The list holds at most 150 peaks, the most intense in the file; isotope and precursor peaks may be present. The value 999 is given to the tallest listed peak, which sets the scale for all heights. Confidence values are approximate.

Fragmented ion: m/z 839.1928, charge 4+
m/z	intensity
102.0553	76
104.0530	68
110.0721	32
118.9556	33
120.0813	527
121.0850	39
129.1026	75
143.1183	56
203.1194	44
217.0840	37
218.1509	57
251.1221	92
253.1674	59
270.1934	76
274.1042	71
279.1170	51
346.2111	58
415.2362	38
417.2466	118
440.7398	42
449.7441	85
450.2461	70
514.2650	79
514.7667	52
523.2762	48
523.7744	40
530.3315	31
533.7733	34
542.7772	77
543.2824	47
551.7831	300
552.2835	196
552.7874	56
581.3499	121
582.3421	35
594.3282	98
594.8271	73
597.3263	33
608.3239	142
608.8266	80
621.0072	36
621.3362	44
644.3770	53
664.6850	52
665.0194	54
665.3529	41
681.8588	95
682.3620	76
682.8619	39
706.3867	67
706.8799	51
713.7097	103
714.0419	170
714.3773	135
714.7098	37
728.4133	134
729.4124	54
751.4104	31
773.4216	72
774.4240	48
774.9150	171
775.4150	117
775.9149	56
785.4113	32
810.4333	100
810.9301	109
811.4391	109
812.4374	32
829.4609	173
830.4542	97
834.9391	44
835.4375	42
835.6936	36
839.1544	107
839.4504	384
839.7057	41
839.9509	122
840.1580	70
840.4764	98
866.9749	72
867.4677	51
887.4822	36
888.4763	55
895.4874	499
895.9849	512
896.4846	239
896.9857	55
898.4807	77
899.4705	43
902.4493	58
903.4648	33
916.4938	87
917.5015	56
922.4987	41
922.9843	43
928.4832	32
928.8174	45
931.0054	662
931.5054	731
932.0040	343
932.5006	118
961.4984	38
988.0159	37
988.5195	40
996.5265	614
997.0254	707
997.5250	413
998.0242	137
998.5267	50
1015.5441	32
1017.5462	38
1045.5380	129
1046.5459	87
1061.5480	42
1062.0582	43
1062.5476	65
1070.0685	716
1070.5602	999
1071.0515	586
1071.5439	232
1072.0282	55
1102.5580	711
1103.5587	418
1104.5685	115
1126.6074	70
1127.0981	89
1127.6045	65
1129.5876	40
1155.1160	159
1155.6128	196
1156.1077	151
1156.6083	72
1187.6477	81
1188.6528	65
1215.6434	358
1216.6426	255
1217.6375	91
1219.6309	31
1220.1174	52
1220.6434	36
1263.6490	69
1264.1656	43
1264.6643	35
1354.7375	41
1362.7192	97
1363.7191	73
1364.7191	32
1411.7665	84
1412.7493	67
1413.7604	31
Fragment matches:
218.1509	y2
346.2111	y3
417.2466	y4
530.3315	y5
644.3770	y6
773.4216	y7
1015.5441	y9
1129.5876	y10
1354.7375	y12
1411.7665	y13
706.3867	y13(2+)
774.9150	y14(2+)
810.4333	y15(2+)
866.9749	y16(2+)
895.4874	y17(2+)
597.3263	y17(3+)
931.0054	y18(2+)
621.0072	y18(3+)
996.5265	y19(2+)
664.6850	y19(3+)
1070.0685	y20(2+)
713.7097	y20(3+)
1126.6074	y21(2+)
751.4104	y21(3+)
1155.1160	y22(2+)
1219.6309	y23(2+)
270.1934	b2
581.3499	b5
728.4133	b6
829.4609	b7
415.2362	b7(2+)
916.4938	b8
1045.5380	b9
523.2762	b9(2+)
1102.5580	b10
551.7831	b10(2+)
1215.6434	b11
608.3239	b11(2+)
1362.7192	b12
681.8588	b12(2+)
903.4648	b17(2+)
129.1026	y1-H2O
922.4987	y18-NH3(2+)
988.0159	y19-NH3(2+)
1061.5480	y20-NH3(2+)
253.1674	b2-NH3
898.4807	b8-H2O
899.4705	b8-NH3
449.7441	b8-H2O(2+)
514.2650	b9-H2O(2+)
542.7772	b10-H2O(2+)
1017.5462	a9
1187.6477	a11
834.9391	precursor-NH3(4+)
217.0840	int. SE
251.1221	int. FM-CO
274.1042	int. SEG
279.1170	int. FM
102.0553	Imm-E
104.0530	Imm-M
110.0721	Imm-H
120.0813	Imm-F
121.0850	Imm-F+i
450.2461	b8-H2O(2+)+i
514.7667	b9-H2O(2+)+i
523.7744	b9(2+)+i
543.2824	b10-H2O(2+)+i
552.2835	b10(2+)+i
552.7874	b10(2+)+2i
608.8266	b11(2+)+i
621.3362	y18(3+)+i
665.0194	y19(3+)+i
665.3529	y19(3+)+2i
682.3620	b12(2+)+i
682.8619	b12(2+)+2i
714.0419	y20(3+)+i
714.3773	y20(3+)+2i
714.7098	y20(3+)+3i
729.4124	b6+i
774.4240	y7+i
775.4150	y14(2+)+i
775.9149	y14(2+)+2i
810.9301	y15(2+)+i
811.4391	y15(2+)+2i
895.9849	y17(2+)+i
896.4846	y17(2+)+2i
896.9857	y17(2+)+3i
917.5015	b8+i
931.5054	y18(2+)+i
932.0040	y18(2+)+2i
932.5006	y18(2+)+3i
988.5195	y19-NH3(2+)+i
997.0254	y19(2+)+i
997.5250	y19(2+)+2i
998.0242	y19(2+)+3i
1046.5459	b9+i
1062.0582	y20-NH3(2+)+i
1103.5587	b10+i
1104.5685	b10+2i
1155.6128	y22(2+)+i
1156.1077	y22(2+)+2i
1156.6083	y22(2+)+3i
1188.6528	a11+i
1216.6426	b11+i
1217.6375	b11+2i
1363.7191	b12+i
1364.7191	b12+2i
Call: LRPVDFTSEGIFMAGLAHGPKNLEENIAQAK
Confidence: 99%
Next best: nothing close
Elemental formula: C149H237N41O45S
Mass error: +5.5 ppm
Share of listed intensity explained: 77%
Bond coverage: 24 of 30
Protein: Heterodisulfide reductase subunit A (SAMN02745219_00967, A0A1M6DM15)
Residues the ladder does not order: L1-R2, P3-D5, P20-K21, L23-E24, A30-K31

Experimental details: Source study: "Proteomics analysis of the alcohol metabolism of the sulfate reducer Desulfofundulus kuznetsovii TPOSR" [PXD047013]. Sample origin: Desulfofundulus sp. TPOSR. Recorded for this sample: strain: TPOSR (DSM 110707); genome: GCF_011393055.1; material: cells; treatment: lactate (20 mM) as electron donor; time: mid-exponential phase. Cleaved with trypsin. Fragment spectra were generated by HCD and measured on Orbitrap Exploris 480.